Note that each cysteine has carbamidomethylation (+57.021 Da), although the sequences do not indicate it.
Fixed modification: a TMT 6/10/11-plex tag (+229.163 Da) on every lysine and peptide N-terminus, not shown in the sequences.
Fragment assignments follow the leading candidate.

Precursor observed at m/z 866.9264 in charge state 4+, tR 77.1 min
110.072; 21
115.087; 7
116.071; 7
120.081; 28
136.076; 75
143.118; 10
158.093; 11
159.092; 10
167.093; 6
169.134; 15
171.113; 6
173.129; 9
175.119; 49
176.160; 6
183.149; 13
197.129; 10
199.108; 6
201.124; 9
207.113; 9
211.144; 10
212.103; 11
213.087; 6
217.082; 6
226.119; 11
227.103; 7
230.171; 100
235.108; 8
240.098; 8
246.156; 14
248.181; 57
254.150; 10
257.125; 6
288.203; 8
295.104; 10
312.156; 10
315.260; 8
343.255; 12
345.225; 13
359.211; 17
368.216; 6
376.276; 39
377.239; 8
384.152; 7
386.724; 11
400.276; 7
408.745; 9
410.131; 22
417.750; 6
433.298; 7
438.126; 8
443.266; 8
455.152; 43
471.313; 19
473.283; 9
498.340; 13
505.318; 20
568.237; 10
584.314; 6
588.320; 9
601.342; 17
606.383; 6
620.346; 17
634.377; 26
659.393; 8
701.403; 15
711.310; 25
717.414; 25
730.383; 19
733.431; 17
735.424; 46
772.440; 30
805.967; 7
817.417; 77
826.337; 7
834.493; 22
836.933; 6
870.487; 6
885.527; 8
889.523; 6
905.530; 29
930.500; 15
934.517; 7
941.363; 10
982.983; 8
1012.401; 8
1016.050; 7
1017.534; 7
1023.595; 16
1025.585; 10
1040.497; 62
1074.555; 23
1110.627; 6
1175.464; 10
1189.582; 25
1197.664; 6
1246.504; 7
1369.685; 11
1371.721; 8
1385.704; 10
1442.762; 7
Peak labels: y1 +R at 175.119; y2 +I at 288.203; y3 +G at 345.225; y4 +Q at 473.283; y5 +Q at 601.342; y6 +E at 730.383; y7 +S at 817.417; y8 +I at 930.500; y9 +S at 1017.534; y10 +G at 1074.555; y11 +D at 1189.582; y13 +PV at 1385.704; b1 +L at 343.255; b2 +G at 400.276; b3 +A at 471.313; b4 +Y at 634.377; b5 +T at 735.424; b6 +V at 834.493; b7 +A at 905.530; b11 at 1369.685; b13 2+ +FR at 836.933; b15 2+ +YE at 982.983; b16 2+ +D at 1040.497; y1-NH3 at 158.093; y5-NH3 at 584.314; b5-H2O at 717.414; a1 at 315.260; a4 at 606.383; internal VA-CO at 143.118; internal PV-CO at 169.134; internal VA at 171.113; internal TV-CO at 173.129; internal PV at 197.129; internal TV at 201.124; internal AY-CO at 207.113; internal DP at 213.087; internal SE at 217.082; internal AY at 235.108; internal QQ at 257.125; internal DPV at 312.156; Imm-F at 120.081; Imm-Y at 136.076; cleaved tag at 230.171
ID: LGAYTVAYADDFRYEDPVDGSISEQQGIR (0.99)
Molecular formula: C150[13C]4H231N38[15N]O52
Error: +0.9 ppm
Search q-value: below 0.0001
Source protein: phosphoglucomutase (alpha-D-glucose-1,6-bisphosphate-dependent) (Synpcc7942_0156, Q31RY1)
Residues: 444-472
Protein's organism: Synechococcus elongatus
Measured neutral mass: 3463.676 Da
Residues the ladder does not order: Y8-D11, F12-R13, Y14-E15, P17-V18

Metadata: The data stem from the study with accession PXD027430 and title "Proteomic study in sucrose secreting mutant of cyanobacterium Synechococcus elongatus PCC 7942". The sample material stems from Synechococcus elongatus PCC 7942 = FACHB-805. Sample details: strain: PCC 7942. Proteolysis: trypsin. Instrument for these spectra: Q Exactive HF.